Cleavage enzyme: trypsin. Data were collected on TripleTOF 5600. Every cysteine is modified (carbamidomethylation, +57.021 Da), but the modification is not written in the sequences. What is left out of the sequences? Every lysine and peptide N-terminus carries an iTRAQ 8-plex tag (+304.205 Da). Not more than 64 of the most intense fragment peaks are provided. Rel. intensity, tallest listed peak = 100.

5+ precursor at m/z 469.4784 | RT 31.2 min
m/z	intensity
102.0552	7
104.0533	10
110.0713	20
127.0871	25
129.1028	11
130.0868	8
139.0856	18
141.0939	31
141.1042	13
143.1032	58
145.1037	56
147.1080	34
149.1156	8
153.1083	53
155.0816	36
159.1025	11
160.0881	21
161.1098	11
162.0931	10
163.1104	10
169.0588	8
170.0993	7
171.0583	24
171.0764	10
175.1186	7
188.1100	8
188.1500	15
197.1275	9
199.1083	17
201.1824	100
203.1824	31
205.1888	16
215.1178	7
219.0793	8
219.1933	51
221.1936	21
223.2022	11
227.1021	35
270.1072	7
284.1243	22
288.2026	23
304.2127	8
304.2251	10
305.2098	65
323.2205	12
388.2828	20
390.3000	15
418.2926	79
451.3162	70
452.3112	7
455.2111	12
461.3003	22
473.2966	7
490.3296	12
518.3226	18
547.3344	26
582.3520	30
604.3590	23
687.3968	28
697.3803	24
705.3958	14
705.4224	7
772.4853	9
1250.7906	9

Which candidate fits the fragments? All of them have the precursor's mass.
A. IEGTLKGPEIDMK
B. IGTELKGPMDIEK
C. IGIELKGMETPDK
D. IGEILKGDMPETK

Selected: A, IEGTLKGPEIDMK.

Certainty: 99%
Marked peaks: y1 451.32, y2 582.35, y3 697.38, b1 418.29, b2 547.33, b3 604.36, b4 705.40, b6 1250.79, b4-H2O 687.40, a1 390.30, internal GPE 284.12, internal PEID 455.21, imm E 102.06, imm M 104.05, tag ion 305.21